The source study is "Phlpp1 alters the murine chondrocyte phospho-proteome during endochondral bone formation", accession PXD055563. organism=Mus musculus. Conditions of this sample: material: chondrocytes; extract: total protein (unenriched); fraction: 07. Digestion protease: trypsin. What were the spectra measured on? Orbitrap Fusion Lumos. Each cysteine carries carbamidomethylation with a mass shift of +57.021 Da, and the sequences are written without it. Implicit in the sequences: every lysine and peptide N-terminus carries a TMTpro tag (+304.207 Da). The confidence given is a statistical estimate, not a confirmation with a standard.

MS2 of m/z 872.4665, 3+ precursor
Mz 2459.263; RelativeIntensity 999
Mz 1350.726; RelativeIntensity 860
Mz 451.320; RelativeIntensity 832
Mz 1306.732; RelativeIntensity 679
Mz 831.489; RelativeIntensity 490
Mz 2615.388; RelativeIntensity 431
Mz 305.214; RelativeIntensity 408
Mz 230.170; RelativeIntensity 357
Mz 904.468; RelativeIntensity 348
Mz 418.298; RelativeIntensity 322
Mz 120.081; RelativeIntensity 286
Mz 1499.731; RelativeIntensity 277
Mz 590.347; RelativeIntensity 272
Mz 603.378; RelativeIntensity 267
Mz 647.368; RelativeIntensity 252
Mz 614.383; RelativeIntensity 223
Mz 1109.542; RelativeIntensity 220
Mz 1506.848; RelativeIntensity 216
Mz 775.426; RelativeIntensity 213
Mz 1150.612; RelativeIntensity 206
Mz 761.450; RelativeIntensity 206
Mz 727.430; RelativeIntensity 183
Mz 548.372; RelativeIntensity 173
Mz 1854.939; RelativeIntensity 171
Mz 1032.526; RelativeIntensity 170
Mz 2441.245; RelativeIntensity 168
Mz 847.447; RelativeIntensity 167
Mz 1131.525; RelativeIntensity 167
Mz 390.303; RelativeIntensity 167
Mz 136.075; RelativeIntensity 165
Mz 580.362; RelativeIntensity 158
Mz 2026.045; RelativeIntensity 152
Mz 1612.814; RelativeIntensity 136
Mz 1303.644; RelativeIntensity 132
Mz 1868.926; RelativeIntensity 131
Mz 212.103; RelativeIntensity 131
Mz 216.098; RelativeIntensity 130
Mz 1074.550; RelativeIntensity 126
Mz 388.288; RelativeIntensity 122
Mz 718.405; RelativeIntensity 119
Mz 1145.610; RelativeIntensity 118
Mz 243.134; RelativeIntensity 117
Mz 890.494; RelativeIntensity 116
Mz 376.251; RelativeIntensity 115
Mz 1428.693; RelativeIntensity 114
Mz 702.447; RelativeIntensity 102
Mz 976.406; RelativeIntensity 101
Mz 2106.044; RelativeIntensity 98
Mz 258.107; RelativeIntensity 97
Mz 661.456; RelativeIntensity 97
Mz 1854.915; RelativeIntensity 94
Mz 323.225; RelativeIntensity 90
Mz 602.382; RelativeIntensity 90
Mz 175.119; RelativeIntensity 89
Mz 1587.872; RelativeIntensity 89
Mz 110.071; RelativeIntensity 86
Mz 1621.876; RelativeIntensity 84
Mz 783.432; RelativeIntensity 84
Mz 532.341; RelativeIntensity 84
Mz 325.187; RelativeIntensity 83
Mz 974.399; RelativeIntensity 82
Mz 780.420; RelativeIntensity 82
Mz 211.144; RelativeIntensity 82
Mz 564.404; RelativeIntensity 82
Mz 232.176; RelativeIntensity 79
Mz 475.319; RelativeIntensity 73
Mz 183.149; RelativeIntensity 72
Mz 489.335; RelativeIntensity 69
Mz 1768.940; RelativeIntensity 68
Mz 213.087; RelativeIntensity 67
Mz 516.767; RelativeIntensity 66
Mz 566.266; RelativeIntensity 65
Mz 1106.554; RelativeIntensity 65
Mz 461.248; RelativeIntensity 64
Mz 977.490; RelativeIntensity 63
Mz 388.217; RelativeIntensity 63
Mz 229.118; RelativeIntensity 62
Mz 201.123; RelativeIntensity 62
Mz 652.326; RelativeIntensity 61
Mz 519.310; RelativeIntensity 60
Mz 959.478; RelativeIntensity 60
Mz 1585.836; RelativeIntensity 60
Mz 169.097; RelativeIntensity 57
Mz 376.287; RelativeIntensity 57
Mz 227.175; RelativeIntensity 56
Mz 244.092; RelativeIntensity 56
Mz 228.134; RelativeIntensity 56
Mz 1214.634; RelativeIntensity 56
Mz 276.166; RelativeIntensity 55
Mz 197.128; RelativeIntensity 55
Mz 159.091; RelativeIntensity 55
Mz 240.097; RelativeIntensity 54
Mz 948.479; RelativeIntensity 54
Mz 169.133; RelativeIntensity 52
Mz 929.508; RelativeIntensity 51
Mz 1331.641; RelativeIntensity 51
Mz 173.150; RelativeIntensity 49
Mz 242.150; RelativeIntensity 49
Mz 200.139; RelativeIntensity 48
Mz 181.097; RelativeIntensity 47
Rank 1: IGDQEFDSLPALLEFYK with a sodium ion in place of a proton (+21.982 Da); the site is not settled
Probability: 90%
Species: Mus musculus
Measured neutral mass: 2614.378 Da
Peak labels: 120.081 is imm F; 136.075 is imm Y; 305.214 is intact tag; 390.303 is a1; 418.298 is b1; 451.320 is y1; 475.319 is b2; 590.347 is b3; 614.383 is y2; 718.405 is b4; 761.450 is y3; 847.447 is b5; 890.494 is y4; 977.490 is b6-NH3; 1131.525 is b7; 1303.644 is a9; 1331.641 is b9; 1428.693 is b10; 1499.731 is b11; 1612.814 is b12; 1621.876 is y11; 1768.940 is y12; 1854.939 is b14; 2026.045 is y14; 2615.388 is prec